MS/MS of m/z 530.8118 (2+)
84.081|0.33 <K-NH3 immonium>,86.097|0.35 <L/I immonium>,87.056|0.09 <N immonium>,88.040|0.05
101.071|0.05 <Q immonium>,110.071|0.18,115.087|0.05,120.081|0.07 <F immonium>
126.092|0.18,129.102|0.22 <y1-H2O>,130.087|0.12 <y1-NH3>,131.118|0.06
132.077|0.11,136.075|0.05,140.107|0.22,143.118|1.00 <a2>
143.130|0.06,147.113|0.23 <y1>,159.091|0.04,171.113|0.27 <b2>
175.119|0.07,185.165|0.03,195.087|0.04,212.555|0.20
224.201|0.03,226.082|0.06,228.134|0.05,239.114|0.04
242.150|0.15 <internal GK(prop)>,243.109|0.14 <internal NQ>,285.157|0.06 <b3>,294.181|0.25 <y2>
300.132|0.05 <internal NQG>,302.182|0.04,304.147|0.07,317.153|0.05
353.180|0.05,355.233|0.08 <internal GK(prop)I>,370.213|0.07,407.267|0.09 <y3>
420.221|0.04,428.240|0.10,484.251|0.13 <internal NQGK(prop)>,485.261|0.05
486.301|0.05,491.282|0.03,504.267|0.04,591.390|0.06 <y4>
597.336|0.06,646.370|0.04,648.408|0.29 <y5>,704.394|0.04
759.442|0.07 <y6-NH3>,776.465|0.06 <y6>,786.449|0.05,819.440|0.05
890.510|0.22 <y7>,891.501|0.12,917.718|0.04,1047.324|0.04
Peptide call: AVNQGK(prop)IFK - 90%
Mods: propionylation on K6
Monoisotopic mass: 1059.6077 Da
Error: +1.3 ppm
Cleavages seen: 7 of 8
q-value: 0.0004
Protein match: Elongation factor 1-gamma (Eef1g, Q9D8N0)
Protein positions: 429-437
Protein's organism: Mus musculus

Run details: The sample originates from Mus musculus. The sample was digested using trypsin. Acquisition instrument: Q Exactive HF.